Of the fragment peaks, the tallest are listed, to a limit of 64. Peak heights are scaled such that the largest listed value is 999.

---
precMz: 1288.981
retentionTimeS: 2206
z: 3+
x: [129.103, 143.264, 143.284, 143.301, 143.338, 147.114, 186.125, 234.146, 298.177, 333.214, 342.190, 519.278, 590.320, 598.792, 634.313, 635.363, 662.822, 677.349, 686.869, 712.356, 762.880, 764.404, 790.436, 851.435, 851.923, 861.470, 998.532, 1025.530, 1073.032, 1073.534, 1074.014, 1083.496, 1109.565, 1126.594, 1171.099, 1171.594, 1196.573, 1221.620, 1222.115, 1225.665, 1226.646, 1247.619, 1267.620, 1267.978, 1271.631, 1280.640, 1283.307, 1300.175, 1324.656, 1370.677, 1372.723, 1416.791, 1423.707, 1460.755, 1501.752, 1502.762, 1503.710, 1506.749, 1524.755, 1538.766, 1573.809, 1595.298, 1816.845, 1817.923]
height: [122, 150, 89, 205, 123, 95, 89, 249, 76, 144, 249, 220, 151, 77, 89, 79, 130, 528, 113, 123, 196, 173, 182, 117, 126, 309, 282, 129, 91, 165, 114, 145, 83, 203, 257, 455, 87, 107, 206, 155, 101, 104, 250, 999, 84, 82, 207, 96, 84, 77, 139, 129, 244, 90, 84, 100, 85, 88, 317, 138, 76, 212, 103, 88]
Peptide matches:
- ANRPPVEGM[Oxidation]DLAGVTPVTNLDEAEFVQHAISAGEVSK - near certain
Mods: oxidation on M9 | Elemental formula: C166H266N46O58S | Calculated mass: 3863.9000 Da | Explained intensity: 70% | Bonds covered: 24 of 36 | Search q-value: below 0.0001 | Stretches of unproven order: A1-R3, P4-V6, G8-D10, P16-V17, T18-D21, E22-A23, G33-E34
Labelled peaks: y1-H2O at 129.103, y1 at 147.114, y2 at 234.146, int(VTP) at 298.177, y3 at 333.214, b3 at 342.190, y5 at 519.278, y6 at 590.320, b11^2+ at 598.792, b12^2+ at 634.313, b6 at 635.363, b13^2+ at 662.822, y7 at 677.349, y13^2+ at 686.869, b14^2+ at 712.356, b15^2+ at 762.880, b7 at 764.404, y8 at 790.436, y16^2+ at 851.435, b17-H2O^2+ at 851.923, y9 at 861.470, y10 at 998.532, y20^2+ at 1073.032, b21-H2O^2+ at 1073.534, b21-NH3^2+ at 1074.014, b10 at 1083.496, y11-NH3 at 1109.565, y11 at 1126.594, y22^2+ at 1171.099, y22^2+ isotope at 1171.594, b11 at 1196.573, y23^2+ at 1221.620, y23^2+ isotope at 1222.115, y12 at 1225.665, b12 at 1267.620, p-NH3^3+ at 1283.307, b13 at 1324.656, y13 at 1372.723, b14 at 1423.707, b15-CH4SO at 1460.755, y14 at 1501.752, y14 isotope at 1502.762, b15-H2O at 1506.749, b15 at 1524.755

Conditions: Organisms in this study: Nitratidesulfovibrio vulgaris str. Hildenborough and Methanococcus maripaludis S2. Sample details: material: whole cells; medium: CCMA medium, anaerobic, 37 °C; time: stationary phase. Digestion: trypsin. These are HCD spectra acquired on Orbitrap Exploris 480.